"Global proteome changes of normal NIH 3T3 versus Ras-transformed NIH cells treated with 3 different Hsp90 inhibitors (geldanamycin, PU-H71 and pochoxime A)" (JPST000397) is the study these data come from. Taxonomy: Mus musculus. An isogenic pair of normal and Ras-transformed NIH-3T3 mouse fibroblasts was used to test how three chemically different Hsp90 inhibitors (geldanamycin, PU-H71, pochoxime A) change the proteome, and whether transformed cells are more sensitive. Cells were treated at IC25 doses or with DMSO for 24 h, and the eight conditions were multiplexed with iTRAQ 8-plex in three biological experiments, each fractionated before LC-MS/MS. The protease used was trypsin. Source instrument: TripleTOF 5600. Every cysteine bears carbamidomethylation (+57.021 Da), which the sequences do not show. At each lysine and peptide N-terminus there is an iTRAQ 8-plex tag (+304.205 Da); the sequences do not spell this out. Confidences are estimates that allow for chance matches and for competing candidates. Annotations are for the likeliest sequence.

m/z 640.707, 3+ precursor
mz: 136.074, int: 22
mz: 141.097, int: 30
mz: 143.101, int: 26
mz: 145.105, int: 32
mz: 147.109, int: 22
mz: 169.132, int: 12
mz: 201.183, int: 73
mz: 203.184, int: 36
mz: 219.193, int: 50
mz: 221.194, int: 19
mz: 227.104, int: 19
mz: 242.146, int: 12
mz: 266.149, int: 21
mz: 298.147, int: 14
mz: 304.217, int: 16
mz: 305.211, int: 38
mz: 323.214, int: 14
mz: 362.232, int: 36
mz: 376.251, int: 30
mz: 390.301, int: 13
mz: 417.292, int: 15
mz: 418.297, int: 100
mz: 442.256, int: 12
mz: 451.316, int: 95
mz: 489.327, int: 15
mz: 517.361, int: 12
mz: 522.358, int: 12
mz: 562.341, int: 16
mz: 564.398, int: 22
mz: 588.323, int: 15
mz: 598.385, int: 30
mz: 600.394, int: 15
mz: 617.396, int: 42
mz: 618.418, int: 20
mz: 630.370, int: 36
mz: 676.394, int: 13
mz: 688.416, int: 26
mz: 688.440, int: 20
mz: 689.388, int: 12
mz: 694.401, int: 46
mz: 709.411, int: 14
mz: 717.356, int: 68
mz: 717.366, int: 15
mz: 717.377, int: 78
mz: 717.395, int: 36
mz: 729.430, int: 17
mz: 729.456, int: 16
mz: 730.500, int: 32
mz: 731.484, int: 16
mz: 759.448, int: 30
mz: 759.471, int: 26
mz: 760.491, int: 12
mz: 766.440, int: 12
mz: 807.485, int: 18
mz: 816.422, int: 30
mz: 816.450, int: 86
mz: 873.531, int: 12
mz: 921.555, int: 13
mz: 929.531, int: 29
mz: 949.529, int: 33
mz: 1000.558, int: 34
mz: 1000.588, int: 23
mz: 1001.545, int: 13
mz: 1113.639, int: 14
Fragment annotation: y1+ (451.316), b4+ (717.377), y3+ (694.401), intact tag (305.211), b1+ (362.232), b7+ (1000.558), b6+ (929.531), y4+ (807.485), y2-NH3+ (562.341), b3+ (588.323), b8+ (1113.639), y3-H2O+ (676.394)
Putative peptide: GPEEVLALIDQK (firm, 99%)
Modifications: only the fixed ones; Chemical formula: C72[13C]14H146N20[15N]2O26; Calculated monoisotopic mass: 1919.1189 Da; Observed mass: 1919.099 Da